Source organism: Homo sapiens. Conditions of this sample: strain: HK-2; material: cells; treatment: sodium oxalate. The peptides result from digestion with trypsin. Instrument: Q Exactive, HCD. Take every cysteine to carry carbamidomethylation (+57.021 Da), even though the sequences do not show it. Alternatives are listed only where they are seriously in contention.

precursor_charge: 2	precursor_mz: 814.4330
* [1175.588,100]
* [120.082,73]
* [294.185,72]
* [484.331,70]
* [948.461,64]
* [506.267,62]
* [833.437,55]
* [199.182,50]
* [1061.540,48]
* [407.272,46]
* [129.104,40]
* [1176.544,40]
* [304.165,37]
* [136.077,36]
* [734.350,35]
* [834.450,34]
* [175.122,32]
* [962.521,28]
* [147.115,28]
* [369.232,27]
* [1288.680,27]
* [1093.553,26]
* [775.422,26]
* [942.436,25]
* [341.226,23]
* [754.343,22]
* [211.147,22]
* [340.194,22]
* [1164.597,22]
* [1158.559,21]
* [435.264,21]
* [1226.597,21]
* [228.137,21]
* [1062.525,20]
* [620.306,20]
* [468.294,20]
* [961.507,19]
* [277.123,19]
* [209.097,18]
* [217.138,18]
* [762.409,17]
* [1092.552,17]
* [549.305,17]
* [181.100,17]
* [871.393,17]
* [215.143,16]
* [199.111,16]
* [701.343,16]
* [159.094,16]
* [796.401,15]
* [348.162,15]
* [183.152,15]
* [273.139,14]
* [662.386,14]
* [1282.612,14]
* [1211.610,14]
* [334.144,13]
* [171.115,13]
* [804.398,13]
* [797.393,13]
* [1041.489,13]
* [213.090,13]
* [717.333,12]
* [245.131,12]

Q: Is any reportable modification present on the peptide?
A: None to report.

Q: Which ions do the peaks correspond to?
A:
1175.588  y_10
120.082  imm(F)
294.185  y_2
948.461  y_8
506.267  y_4
833.437  y_7
1061.540  y_9
129.104  y_1-18
734.350  y_6
147.115  y_1
1288.680  y_11
340.194  b_3
1158.559  y_10-17
435.264  b_4-18
620.306  y_5
209.097  b_2-18
549.305  b_5-18
199.111  a_2
662.386  b_6-18
717.333  y_6-17

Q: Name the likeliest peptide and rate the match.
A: EPLINLDVNNPDFK (firm, 99%)

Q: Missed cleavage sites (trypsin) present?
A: The peptide contains none.